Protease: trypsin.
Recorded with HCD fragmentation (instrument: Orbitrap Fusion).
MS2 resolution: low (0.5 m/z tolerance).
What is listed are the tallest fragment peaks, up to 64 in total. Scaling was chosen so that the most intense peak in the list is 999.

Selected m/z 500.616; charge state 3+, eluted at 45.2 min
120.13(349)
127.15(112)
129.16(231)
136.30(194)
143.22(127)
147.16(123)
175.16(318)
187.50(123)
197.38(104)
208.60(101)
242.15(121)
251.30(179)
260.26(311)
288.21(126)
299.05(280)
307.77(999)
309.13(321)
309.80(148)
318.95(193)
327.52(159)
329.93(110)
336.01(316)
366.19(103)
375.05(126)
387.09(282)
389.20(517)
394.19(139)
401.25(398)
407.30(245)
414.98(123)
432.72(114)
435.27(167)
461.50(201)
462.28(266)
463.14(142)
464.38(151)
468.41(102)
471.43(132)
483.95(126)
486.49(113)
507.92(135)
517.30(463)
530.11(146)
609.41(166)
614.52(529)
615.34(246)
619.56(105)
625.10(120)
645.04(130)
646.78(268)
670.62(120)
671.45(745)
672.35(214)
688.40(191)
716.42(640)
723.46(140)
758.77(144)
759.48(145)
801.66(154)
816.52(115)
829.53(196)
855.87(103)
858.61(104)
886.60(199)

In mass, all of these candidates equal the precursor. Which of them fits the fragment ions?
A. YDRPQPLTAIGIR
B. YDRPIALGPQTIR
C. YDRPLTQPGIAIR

The answer is B, YDRPIALGPQTIR. Matched b and y ions: 4 for A, 15 for B and 6 for C.

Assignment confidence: 99%
What each peak is: y1 (175.16) | y2 (288.21) | y5^2 (307.77) | y6^2 (336.01) | y3 (389.20) | a3 (407.30) | b3 (435.27) | y4 (517.30) | y5 (614.52) | y5 13C (615.34) | y6 (671.45) | y6 13C (672.35) | b6 (716.42) | b7 (829.53) | b8 (886.60)